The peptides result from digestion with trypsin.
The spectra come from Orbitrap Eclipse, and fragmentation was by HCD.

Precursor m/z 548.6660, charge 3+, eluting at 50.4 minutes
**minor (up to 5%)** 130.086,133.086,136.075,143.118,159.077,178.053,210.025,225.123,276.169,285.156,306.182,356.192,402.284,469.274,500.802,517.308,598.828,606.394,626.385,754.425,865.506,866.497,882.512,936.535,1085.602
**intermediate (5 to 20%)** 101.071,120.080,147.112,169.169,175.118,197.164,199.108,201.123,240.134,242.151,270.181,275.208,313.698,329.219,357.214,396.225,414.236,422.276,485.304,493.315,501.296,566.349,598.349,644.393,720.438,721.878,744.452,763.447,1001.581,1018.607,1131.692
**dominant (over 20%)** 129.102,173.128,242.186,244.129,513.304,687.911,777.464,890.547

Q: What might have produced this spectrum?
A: [+57.0215]-VISGVLQLGNIAFKK, 0.85; else none of these, 0.15

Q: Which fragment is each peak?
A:
ion	m/z
immonium Q	101.071
immonium F	120.080
a1	129.102
y1-NH3	130.086
y1	147.112
int(IS-CO)	173.128
int(IS)	201.123
int(LQ)	242.151
a2	242.186
int(SGV)	244.129
b2	270.181
y2	275.208
int(FK)	276.169
int(LGN)	285.156
a3	329.219
int(GNIA)	356.192
b3	357.214
b4-H2O	396.225
b4	414.236
y3	422.276
y4	493.315
y9-NH3++	501.296
b5	513.304
y10++	566.349
y5	606.394
b6	626.385
y12++	644.393
y13++	687.911
y6	720.438
y14++	744.452
y7	777.464
y8	890.547
y9-NH3	1001.581
y9	1018.607
y10	1131.692

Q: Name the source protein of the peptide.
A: Myosin-9 (Myh9, Q8VDD5), residues 342 to 356.

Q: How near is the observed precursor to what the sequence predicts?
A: Theoretical m/z = 548.6663, thus error = -0.5 ppm.